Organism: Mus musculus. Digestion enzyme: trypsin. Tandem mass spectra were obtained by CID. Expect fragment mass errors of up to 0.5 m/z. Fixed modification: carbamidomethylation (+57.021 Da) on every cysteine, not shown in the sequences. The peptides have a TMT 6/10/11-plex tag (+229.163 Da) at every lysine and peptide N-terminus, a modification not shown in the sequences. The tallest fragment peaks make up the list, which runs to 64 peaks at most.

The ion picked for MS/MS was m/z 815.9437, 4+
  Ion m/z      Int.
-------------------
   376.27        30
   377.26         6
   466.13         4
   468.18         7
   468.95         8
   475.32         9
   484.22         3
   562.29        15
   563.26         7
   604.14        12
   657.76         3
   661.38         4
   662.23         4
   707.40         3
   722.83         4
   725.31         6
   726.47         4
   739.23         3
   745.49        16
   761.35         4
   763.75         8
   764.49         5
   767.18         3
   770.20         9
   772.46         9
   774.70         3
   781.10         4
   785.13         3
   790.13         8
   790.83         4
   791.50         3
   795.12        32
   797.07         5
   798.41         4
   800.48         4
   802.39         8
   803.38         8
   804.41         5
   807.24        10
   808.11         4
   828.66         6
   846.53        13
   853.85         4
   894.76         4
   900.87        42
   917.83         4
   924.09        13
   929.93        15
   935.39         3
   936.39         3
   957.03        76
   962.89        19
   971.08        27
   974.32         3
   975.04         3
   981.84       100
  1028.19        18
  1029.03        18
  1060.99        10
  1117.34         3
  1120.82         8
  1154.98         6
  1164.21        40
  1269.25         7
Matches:
1. SNLVDNTNQVEVLQRDPSSPLYSVK (very strong)
Modified residues: only the fixed ones
Bonds covered: 6 of 24
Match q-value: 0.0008
Observed mass: 3259.746 Da
Residues whose order the peaks leave open: S1-V10, E11-L13, Q14-D16, P17-Y22
Peak identities: 376.27 (y1+), 377.26 (y1+ isotope), 475.32 (y2+), 562.29 (y3+), 563.26 (y3+ isotope), 604.14 (y9++), 707.40 (y4-H2O+), 828.66 (b13++), 974.32 (y15++), 1028.19 (b16++)